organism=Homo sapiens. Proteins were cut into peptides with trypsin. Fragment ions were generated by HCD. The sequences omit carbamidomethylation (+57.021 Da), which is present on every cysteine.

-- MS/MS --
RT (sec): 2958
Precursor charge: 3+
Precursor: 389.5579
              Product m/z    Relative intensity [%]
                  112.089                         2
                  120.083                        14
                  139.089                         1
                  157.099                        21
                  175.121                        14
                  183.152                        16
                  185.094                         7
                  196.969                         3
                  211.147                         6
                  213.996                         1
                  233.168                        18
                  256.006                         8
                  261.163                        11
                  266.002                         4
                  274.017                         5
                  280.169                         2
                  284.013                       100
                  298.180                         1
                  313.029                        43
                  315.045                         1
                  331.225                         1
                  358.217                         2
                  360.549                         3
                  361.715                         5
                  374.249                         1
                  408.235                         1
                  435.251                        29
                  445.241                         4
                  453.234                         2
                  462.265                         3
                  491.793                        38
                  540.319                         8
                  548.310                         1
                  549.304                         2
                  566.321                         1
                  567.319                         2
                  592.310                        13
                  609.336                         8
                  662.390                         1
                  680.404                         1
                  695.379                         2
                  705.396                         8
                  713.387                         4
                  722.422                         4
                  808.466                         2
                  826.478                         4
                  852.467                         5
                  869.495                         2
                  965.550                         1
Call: SPLFIFMRR
Estimated confidence: firm
Also possible: nothing close
Molecular formula: C55H87N15O11S; Precursor mass error: +7.6 ppm; From protein: Bcl-2-like protein 11 (BCL2L11, O43521); Residues: 77-85; Protein's organism: Homo sapiens; Neutral mass: 1165.652 Da; Residues whose order the peaks leave open: none
Annotated peaks: 112.089 -> Imm-R-NH3, 120.083 -> Imm-F, 157.099 -> a2, 175.121 -> y1, 183.152 -> int. PL-CO, 185.094 -> b2, 211.147 -> int. PL, 233.168 -> int. LF-CO, 261.163 -> int. LF, 280.169 -> b3-H2O, 298.180 -> b3, 331.225 -> y2, 358.217 -> int. PLF, 360.549 -> y8 3+, 361.715 -> y5 2+, 374.249 -> int. LFI, 408.235 -> int. FIF, 435.251 -> y6 2+, 445.241 -> y3-NH3, 462.265 -> y3, 491.793 -> y7 2+, 540.319 -> y8 2+, 548.310 -> int. IFMR, 592.310 -> y4-NH3, 609.336 -> y4, 722.422 -> y5, 852.467 -> y6-NH3, 869.495 -> y6, 965.550 -> y7-NH3